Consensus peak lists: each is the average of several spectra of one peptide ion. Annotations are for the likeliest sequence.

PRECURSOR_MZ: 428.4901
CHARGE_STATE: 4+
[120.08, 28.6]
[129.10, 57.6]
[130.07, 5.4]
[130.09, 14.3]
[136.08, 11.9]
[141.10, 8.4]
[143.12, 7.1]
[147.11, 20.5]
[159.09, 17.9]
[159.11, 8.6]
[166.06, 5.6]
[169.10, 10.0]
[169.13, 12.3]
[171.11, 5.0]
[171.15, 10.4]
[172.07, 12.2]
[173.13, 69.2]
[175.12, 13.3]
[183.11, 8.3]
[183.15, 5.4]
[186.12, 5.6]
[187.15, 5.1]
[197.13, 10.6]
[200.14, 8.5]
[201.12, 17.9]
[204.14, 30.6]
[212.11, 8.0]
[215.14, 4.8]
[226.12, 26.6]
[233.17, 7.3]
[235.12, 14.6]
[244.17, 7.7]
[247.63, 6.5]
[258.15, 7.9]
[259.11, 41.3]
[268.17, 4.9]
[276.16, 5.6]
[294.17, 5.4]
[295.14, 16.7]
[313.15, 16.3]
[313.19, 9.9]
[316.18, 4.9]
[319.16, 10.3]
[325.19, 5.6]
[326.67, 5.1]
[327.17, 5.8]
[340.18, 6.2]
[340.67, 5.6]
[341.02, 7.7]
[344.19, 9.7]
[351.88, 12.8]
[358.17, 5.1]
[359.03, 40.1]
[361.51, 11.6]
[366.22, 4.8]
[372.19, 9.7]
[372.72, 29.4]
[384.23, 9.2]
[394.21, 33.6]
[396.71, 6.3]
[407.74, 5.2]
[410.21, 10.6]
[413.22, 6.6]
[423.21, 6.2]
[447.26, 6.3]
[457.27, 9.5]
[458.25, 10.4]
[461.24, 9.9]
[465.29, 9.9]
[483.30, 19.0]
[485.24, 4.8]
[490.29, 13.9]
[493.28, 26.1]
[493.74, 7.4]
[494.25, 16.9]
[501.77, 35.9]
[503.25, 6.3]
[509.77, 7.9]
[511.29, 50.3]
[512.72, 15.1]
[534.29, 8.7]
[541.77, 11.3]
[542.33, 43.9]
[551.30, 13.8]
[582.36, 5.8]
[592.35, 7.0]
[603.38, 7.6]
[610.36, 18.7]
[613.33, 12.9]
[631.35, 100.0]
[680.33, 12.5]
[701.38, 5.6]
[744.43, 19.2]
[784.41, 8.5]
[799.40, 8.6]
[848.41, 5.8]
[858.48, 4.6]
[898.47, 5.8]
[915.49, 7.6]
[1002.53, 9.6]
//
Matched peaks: 147.11 -> y1 +K, 204.14 -> y2 +G, 319.16 -> y3 +D, 447.26 -> y4 +K, 534.29 -> y5 +S, 631.35 -> y6 +P, 316.18 -> y6²⁺, 744.43 -> y7 +L, 372.72 -> y7²⁺, 858.48 -> y8 +N, 915.49 -> y9 +G, 458.25 -> y9²⁺, 1002.53 -> y10 +S, 501.77 -> y10²⁺, 551.30 -> y11²⁺ +V, 197.13 -> b2 +VP, 268.17 -> b3 +A, 325.19 -> b4 +G, 511.29 -> b6 +SV, 610.36 -> b7 +V, 129.10 -> y1-H2O, 130.09 -> y1-NH3, 186.12 -> y2-H2O, 613.33 -> y6-H2O, 898.47 -> y9-NH3, 394.21 -> b5-H2O, 493.28 -> b6-H2O, 592.35 -> b7-H2O, 169.13 -> a2, 483.30 -> a6, 582.36 -> a7, 226.12 -> internal PAG, 259.11 -> internal SGN, 313.15 -> internal PAGS, 313.19 -> internal PSK, 358.17 -> internal VSGN, 372.19 -> internal SGNL, 485.24 -> internal PSKDG
Leading candidate: VPAGSVVVSGNLPSKDGK
Assignment confidence: 99%
Modifications: none | Formula: C74H127N21O25 | Calculated monoisotopic mass: 1709.9312 Da | Explained intensity: 51%

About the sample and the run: Sample species: Escherichia coli. Fragmentation used: HCD.